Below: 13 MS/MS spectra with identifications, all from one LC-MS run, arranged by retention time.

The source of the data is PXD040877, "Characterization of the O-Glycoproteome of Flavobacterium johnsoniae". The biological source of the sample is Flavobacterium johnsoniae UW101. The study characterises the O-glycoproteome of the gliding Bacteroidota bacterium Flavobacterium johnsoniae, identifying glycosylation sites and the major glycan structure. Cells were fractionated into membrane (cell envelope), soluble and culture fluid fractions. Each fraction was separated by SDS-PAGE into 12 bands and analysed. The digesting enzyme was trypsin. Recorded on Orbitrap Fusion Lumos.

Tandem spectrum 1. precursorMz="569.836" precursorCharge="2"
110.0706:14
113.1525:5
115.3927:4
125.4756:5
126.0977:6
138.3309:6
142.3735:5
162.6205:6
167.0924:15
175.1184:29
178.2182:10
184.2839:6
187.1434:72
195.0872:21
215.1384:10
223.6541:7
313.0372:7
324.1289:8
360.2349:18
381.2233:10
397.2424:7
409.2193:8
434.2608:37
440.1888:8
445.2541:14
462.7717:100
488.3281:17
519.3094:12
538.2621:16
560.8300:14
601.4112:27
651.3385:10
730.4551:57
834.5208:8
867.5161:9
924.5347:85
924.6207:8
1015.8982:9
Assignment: TIGHEIKGKR
Posterior probability: 99%
Fragment annotation: 175.1184 -> y1, 360.2349 -> y3, 488.3281 -> y4, 601.4112 -> y5, 730.4551 -> y6, 867.5161 -> y7, 434.2608 -> y7++, 924.5347 -> y8, 462.7717 -> y8++, 519.3094 -> y9++, 215.1384 -> b2, 409.2193 -> b4, 538.2621 -> b5, 651.3385 -> b6, 187.1434 -> a2, 381.2233 -> a4, 560.8300 -> prec-H2O++, 167.0924 -> internal GH-CO, 195.0872 -> internal GH, 324.1289 -> internal GHE, 110.0706 -> imm(H)

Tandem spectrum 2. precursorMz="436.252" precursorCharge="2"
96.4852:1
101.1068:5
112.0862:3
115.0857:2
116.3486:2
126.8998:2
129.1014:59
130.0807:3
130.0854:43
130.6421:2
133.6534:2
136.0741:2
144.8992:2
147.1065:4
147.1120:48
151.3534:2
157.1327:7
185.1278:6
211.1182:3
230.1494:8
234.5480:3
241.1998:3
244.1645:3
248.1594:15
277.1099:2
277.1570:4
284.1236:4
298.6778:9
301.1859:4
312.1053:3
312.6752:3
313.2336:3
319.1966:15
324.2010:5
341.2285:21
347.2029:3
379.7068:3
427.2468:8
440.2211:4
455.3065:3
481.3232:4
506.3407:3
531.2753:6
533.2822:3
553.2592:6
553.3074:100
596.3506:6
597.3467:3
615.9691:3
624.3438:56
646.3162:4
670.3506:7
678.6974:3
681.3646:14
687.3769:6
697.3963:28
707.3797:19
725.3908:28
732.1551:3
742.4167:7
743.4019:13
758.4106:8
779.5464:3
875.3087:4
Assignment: LARPDATK
Posterior probability: 99%
Fragment annotation: 147.1120 -> y1, 248.1594 -> y2, 319.1966 -> y3, 531.2753 -> y5, 687.3769 -> y6, 758.4106 -> y7, 379.7068 -> y7++, 185.1278 -> b2, 341.2285 -> b3, 553.3074 -> b5, 277.1570 -> b5++, 624.3438 -> b6, 312.6752 -> b6++, 725.3908 -> b7, 129.1014 -> y1-H2O, 130.0854 -> y1-NH3, 230.1494 -> y2-H2O, 301.1859 -> y3-H2O, 670.3506 -> y6-NH3, 324.2010 -> b3-NH3, 707.3797 -> b7-H2O, 157.1327 -> a2, 313.2336 -> a3, 596.3506 -> a6, 697.3963 -> a7, 427.2468 -> prec-H2O++, 284.1236 -> internal PDA, 440.2211 -> internal ARPD, 101.1068 -> imm(K), 112.0862 -> imm(R-NH3)

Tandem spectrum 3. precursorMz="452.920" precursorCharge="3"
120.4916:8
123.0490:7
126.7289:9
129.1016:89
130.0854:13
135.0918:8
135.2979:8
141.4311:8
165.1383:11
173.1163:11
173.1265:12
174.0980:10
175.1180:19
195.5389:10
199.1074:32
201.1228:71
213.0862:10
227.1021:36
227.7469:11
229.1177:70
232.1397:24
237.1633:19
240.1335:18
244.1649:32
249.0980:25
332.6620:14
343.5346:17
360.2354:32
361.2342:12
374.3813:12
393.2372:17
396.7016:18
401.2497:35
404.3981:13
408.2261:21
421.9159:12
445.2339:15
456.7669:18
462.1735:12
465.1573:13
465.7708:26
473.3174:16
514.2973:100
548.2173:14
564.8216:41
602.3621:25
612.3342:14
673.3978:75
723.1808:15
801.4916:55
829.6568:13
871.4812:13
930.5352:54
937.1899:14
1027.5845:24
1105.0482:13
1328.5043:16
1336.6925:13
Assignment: VETPEKAEIKGR
Posterior probability: 99%
Fragment annotation: 175.1180 -> y1, 232.1397 -> y2, 360.2354 -> y3, 473.3174 -> y4, 237.1633 -> y4++, 602.3621 -> y5, 673.3978 -> y6, 801.4916 -> y7, 401.2497 -> y7++, 930.5352 -> y8, 465.7708 -> y8++, 1027.5845 -> y9, 514.2973 -> y9++, 564.8216 -> y10++, 229.1177 -> b2, 456.7669 -> y8-H2O++, 201.1228 -> a2, 199.1074 -> internal TP, 227.1021 -> internal PE

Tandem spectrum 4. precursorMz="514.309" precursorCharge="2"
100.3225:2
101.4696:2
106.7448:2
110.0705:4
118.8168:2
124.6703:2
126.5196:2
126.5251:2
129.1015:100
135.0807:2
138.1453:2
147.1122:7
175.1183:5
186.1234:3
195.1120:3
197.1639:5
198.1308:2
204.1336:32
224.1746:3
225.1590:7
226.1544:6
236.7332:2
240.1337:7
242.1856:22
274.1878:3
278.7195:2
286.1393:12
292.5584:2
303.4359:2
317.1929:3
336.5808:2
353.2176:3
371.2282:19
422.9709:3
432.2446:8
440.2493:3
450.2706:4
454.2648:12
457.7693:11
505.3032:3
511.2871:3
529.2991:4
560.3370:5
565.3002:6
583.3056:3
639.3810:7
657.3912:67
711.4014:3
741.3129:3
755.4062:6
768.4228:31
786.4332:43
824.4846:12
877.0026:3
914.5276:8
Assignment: LKEPKLDGK
Posterior probability: 99%
Fragment annotation: 147.1122 -> y1, 204.1336 -> y2, 432.2446 -> y4, 560.3370 -> y5, 657.3912 -> y6, 786.4332 -> y7, 914.5276 -> y8, 457.7693 -> y8++, 242.1856 -> b2, 371.2282 -> b3, 824.4846 -> b7, 129.1015 -> y1-H2O, 186.1234 -> y2-H2O, 639.3810 -> y6-H2O, 768.4228 -> y7-H2O, 224.1746 -> b2-H2O, 225.1590 -> b2-NH3, 353.2176 -> b3-H2O, 450.2706 -> b4-H2O, 505.3032 -> prec-H2O++, 226.1544 -> internal PK, 286.1393 -> internal LDG, 454.2648 -> internal PKLD, 511.2871 -> internal PKLDG

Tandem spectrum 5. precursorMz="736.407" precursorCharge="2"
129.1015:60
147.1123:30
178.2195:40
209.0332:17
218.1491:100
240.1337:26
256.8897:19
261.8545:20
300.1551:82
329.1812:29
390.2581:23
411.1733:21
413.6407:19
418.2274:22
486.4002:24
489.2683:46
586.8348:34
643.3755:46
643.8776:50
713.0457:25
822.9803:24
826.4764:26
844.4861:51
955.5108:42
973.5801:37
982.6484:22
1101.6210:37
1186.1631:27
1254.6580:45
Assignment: ADIAEKNKLAAEAK
Posterior probability: 99%
Fragment annotation: 147.1123 -> y1, 218.1491 -> y2, 418.2274 -> y4, 489.2683 -> y5, 844.4861 -> y8, 1101.6210 -> y10, 586.8348 -> y11++, 643.3755 -> y12++, 300.1551 -> b3, 1254.6580 -> b12, 129.1015 -> y1-H2O, 329.1812 -> y3-H2O, 826.4764 -> y8-H2O, 643.8776 -> y12++ 13C

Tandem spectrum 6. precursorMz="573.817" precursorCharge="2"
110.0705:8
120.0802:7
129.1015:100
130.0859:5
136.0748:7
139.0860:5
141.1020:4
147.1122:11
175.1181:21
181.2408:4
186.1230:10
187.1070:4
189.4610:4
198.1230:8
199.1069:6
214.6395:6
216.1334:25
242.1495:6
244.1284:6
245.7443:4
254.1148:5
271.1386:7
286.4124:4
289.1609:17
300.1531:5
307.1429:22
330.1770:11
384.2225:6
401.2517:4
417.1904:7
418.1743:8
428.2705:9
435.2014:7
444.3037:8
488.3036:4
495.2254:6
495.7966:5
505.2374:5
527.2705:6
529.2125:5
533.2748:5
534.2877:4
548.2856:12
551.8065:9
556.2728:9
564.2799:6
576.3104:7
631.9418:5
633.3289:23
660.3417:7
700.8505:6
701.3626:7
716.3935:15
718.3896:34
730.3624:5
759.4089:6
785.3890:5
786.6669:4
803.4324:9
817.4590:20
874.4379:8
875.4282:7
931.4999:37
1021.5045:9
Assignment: SKNVGILQC[+57.0215]K
Posterior probability: 99%
Fragment annotation: 147.1122 -> y1, 307.1429 -> y2, 435.2014 -> y3, 548.2856 -> y4, 718.3896 -> y6, 817.4590 -> y7, 931.4999 -> y8, 216.1334 -> b2, 330.1770 -> b3, 129.1015 -> y1-H2O, 130.0859 -> y1-NH3, 417.1904 -> y3-H2O, 418.1743 -> y3-NH3, 701.3626 -> y6-NH3, 198.1230 -> b2-H2O, 199.1069 -> b2-NH3, 271.1386 -> internal NVG, 384.2225 -> internal NVGI

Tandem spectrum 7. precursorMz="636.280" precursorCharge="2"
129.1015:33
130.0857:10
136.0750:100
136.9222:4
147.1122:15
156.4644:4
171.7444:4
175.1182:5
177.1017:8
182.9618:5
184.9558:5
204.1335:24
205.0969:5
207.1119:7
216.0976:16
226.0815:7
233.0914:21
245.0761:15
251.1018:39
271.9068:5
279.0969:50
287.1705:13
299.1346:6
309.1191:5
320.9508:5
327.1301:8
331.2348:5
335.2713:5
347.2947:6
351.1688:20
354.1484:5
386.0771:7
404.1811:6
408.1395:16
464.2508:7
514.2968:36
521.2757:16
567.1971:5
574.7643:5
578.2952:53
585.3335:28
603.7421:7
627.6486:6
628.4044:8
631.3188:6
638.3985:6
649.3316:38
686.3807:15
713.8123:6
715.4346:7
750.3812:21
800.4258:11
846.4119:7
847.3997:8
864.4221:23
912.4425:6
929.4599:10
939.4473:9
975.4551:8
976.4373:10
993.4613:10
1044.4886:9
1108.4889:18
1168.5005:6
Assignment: YDENTAGGLM[+15.9949]GK
Posterior probability: 99%
Fragment annotation: 147.1122 -> y1, 204.1335 -> y2, 351.1688 -> y3, 464.2508 -> y4, 521.2757 -> y5, 578.2952 -> y6, 649.3316 -> y7, 750.3812 -> y8, 864.4221 -> y9, 993.4613 -> y10, 1108.4889 -> y11, 279.0969 -> b2, 408.1395 -> b3, 129.1015 -> y1-H2O, 130.0857 -> y1-NH3, 287.1705 -> y3-CH4SO, 514.2968 -> y6-CH4SO, 585.3335 -> y7-CH4SO, 686.3807 -> y8-CH4SO, 800.4258 -> y9-CH4SO, 846.4119 -> y9-H2O, 847.3997 -> y9-NH3, 929.4599 -> y10-CH4SO, 975.4551 -> y10-H2O, 976.4373 -> y10-NH3, 1044.4886 -> y11-CH4SO, 251.1018 -> a2, 216.0976 -> internal NT, 245.0761 -> internal DE, 136.0750 -> imm(Y)

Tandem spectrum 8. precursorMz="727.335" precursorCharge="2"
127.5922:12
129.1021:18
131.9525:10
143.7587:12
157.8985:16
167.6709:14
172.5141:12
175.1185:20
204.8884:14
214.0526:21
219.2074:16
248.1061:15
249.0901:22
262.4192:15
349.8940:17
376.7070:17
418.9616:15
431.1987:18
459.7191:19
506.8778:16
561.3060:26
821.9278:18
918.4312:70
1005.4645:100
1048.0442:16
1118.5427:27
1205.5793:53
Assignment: TM[+15.9949]SISPEEMEKR
Posterior probability: 90%
Fragment annotation: 175.1185 -> y1, 918.4312 -> y7, 459.7191 -> y7++, 1005.4645 -> y8, 1118.5427 -> y9, 1205.5793 -> y10, 249.0901 -> b2, 431.1987 -> b4-H2O

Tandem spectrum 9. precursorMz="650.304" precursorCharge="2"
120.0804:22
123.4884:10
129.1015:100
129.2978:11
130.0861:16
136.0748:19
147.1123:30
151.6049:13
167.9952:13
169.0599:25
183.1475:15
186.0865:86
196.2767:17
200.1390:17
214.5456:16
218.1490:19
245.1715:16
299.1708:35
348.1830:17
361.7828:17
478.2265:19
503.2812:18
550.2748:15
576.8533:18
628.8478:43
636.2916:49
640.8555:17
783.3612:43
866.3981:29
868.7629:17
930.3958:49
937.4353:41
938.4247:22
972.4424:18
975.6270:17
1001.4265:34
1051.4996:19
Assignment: ANLAM[+15.9949]FSASSER
Posterior probability: 99%
Fragment annotation: 478.2265 -> y4, 636.2916 -> y6, 783.3612 -> y7, 930.3958 -> y8, 1001.4265 -> y9, 186.0865 -> b2, 299.1708 -> b3, 866.3981 -> y8-CH4SO, 937.4353 -> y9-CH4SO, 169.0599 -> b2-NH3, 120.0804 -> imm(F)

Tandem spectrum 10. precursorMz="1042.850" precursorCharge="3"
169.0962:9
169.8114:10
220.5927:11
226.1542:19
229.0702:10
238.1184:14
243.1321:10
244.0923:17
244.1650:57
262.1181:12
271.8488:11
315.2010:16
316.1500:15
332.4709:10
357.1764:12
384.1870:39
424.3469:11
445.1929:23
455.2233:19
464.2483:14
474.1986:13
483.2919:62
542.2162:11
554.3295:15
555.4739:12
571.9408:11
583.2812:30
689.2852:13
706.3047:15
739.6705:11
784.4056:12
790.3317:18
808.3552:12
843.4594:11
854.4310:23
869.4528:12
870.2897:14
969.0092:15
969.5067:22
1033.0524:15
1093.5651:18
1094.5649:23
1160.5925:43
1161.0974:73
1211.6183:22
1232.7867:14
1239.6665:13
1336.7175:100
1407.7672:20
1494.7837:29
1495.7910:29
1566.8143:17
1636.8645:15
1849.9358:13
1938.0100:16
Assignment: SDIENFTPSAQAQTAASAPAAKQEASAPAAPK
Posterior probability: 99%
Fragment annotation: 244.1650 -> y2, 315.2010 -> y3, 483.2919 -> y5, 554.3295 -> y6, 969.5067 -> y10, 1239.6665 -> y13, 1336.7175 -> y14, 1407.7672 -> y15, 1494.7837 -> y16, 1636.8645 -> y18, 869.4528 -> y19++, 969.0092 -> y21++, 1160.5925 -> y25++, 316.1500 -> b3, 445.1929 -> b4, 706.3047 -> b6, 226.1542 -> y2-H2O, 542.2162 -> b5-NH3, 689.2852 -> b6-NH3, 790.3317 -> b7-NH3, 169.0962 -> internal AP, 243.1321 -> internal IE, 244.0923 -> internal EN, 262.1181 -> internal NF, 357.1764 -> internal IEN, 384.1870 -> internal PSAQ, 455.2233 -> internal PSAQA, 583.2812 -> internal PSAQAQ, 1161.0974 -> y25++ 13C, 1495.7910 -> y16 13C

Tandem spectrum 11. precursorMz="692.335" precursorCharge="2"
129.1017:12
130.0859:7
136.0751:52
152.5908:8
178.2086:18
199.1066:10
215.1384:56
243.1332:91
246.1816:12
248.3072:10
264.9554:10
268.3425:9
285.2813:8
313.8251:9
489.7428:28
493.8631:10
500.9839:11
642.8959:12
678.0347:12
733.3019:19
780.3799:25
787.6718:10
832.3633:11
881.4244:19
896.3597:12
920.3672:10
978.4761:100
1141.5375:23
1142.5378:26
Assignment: LEYPTFEEEVK
Posterior probability: 99%
Fragment annotation: 246.1816 -> y2, 780.3799 -> y6, 881.4244 -> y7, 978.4761 -> y8, 489.7428 -> y8++, 1141.5375 -> y9, 243.1332 -> b2, 129.1017 -> y1-H2O, 130.0859 -> y1-NH3, 215.1384 -> a2, 199.1066 -> internal PT, 733.3019 -> internal PTFEEE, 136.0751 -> imm(Y), 1142.5378 -> y9 13C

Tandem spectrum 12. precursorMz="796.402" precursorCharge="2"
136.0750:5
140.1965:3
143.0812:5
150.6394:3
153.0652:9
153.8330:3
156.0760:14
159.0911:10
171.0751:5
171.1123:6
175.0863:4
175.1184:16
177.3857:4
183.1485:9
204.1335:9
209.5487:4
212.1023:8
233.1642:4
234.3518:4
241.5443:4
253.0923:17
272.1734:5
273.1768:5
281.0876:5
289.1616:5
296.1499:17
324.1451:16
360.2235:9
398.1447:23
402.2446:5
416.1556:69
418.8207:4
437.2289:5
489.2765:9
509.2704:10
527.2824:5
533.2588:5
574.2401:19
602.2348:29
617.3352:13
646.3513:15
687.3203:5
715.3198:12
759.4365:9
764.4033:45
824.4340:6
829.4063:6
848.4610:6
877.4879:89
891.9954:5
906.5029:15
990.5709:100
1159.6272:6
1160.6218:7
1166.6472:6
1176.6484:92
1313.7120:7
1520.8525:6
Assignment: YDHWILFQSLNR
Posterior probability: 99%
Fragment annotation: 175.1184 -> y1, 289.1616 -> y2, 402.2446 -> y3, 489.2765 -> y4, 617.3352 -> y5, 764.4033 -> y6, 877.4879 -> y7, 990.5709 -> y8, 1176.6484 -> y9, 1313.7120 -> y10, 416.1556 -> b3, 602.2348 -> b4, 715.3198 -> b5, 1159.6272 -> y9-NH3, 398.1447 -> b3-H2O, 574.2401 -> a4, 687.3203 -> a5, 253.0923 -> internal DH, 296.1499 -> internal HW-CO, 324.1451 -> internal HW, 437.2289 -> internal HWI, 136.0750 -> imm(Y), 159.0911 -> imm(W), 1160.6218 -> y9-NH3 13C

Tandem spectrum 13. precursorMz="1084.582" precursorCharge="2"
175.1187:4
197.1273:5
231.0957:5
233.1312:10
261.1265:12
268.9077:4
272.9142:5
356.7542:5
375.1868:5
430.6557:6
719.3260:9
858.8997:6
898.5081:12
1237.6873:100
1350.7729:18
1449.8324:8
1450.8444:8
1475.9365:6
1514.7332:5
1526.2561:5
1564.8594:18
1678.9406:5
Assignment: M[+15.9949]LTELDVIPLESIHSSLVR
Posterior probability: 90%
Fragment annotation: 175.1187 -> y1, 898.5081 -> y8, 1237.6873 -> y11, 1350.7729 -> y12, 1449.8324 -> y13, 1564.8594 -> y14, 261.1265 -> b2, 719.3260 -> b6, 197.1273 -> b2-CH4SO, 233.1312 -> a2, 231.0957 -> internal TE, 1450.8444 -> y13 13C